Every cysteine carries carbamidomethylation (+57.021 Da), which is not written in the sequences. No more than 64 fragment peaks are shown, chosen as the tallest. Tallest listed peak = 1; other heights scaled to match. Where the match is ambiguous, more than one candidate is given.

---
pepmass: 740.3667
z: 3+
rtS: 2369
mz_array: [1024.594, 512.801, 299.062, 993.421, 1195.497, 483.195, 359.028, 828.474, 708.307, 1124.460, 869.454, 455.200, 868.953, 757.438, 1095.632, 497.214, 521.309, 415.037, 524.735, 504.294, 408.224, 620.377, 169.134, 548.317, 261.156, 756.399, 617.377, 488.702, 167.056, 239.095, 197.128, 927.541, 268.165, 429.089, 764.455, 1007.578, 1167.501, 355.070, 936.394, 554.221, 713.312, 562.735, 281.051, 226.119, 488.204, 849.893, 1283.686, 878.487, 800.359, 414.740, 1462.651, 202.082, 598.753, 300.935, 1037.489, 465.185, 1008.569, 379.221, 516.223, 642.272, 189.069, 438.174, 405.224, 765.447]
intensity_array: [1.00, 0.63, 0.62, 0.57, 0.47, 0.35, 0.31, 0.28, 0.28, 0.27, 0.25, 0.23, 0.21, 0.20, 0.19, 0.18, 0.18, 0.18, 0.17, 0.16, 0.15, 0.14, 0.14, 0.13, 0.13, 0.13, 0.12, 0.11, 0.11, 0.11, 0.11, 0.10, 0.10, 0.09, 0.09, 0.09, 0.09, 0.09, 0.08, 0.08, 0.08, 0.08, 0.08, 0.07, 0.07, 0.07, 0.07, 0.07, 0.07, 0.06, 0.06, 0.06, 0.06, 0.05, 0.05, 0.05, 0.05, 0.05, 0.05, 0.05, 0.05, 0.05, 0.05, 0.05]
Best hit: SNSGHPGAPMGMAPVAHVLFNK
Probability: 99%
Modifications: none; Formula: C97H151N29O27S2; Explained intensity: 76%; Bond coverage: 14 of 21; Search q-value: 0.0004; Measured neutral mass: 2218.078 Da; Order not fixed by the main ion series: S1-N2, S3-H5, P6-A8, P9-M10, N21-K22
Explained peaks: 169.134 is int PV-CO | 189.069 is int MG | 197.128 is int PV | 202.082 is b(2) | 226.119 is int PGA | 261.156 is y(2) | 268.165 is int APV | 379.221 is y(6)^2 | 405.224 is int PVAH | 408.224 is y(3) | 414.740 is y(7)^2 | 455.200 is a(5) | 465.185 is b(5)-H2O | 483.195 is b(5) | 488.204 is b(11)-H2O^2 | 488.702 is b(11)-NH3^2 | 497.214 is b(11)^2 | 504.294 is int PVAHV | 512.801 is y(9)^2 | 521.309 is y(4) | 548.317 is y(10)^2 | 554.221 is b(12)-NH3^2 | 562.735 is b(12)^2 | 617.377 is int PVAHVL | 620.377 is y(5) | 708.307 is b(8) | 756.399 is y(14)^2 | 757.438 is y(6) | 800.359 is b(17)^2 | 828.474 is y(7) | 849.893 is b(18)^2 | 868.953 is y(17)^2 | 869.454 is y(17)^2 iso1 | 927.541 is y(8) | 936.394 is b(10) | 993.421 is b(11) | 1024.594 is y(9) | 1095.632 is y(10) | 1124.460 is b(12) | 1167.501 is a(13) | 1195.497 is b(13) | 1283.686 is y(12) | 1462.651 is b(16)

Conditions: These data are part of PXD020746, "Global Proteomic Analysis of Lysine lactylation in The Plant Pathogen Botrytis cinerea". Conditions of this sample: organism: Botrytis cinerea; strain: B05.10; material: mycelium; genotype: wild type; medium: YEPD; extract: anti-lactyllysine enriched tryptic peptides. Proteins were cut into peptides with trypsin. Spectra from Q Exactive HF, fragmentation method HCD.